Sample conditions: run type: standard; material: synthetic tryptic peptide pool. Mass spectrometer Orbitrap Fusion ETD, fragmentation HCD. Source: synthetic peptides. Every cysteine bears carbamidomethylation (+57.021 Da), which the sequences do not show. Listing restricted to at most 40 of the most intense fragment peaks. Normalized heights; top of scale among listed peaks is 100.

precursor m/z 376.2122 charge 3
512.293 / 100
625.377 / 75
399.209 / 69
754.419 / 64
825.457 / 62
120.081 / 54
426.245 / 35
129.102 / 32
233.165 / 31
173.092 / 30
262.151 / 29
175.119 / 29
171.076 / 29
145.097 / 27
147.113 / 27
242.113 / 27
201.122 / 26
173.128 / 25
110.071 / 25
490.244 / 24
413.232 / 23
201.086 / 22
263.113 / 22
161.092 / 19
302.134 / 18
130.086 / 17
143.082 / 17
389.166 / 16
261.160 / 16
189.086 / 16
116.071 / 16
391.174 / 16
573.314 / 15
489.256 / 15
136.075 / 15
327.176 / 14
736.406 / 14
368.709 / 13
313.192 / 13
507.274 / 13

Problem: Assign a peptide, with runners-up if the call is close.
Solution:
1. ISTAEILHSR, probability 0.99

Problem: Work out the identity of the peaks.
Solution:
* 110.071 = H immonium
* 145.097 = TA-CO internal
* 161.092 = ST-CO internal
* 171.076 = ST-H2O internal
* 173.092 = TA internal
* 173.128 = a2
* 175.119 = y1
* 189.086 = ST internal
* 201.086 = AE internal
* 201.122 = b2
* 262.151 = y2
* 302.134 = TAE internal
* 313.192 = y5++
* 368.709 = y6-H2O++
* 389.166 = STAE internal
* 399.209 = y3
* 413.232 = y7++
* 507.274 = y9++
* 512.293 = y4
* 625.377 = y5
* 736.406 = y6-H2O
* 754.419 = y6
* 825.457 = y7

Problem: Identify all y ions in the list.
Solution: y1, y2, y3, y4, y5, y6, y7 and y9.

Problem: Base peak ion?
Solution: m/z 512.293, ion y4, the last 4 residues (LHSR), charge 1+.

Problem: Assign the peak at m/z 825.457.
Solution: The m/z 825.457 peak is y7, meaning the last 7 residues (AEILHSR), charge 1+.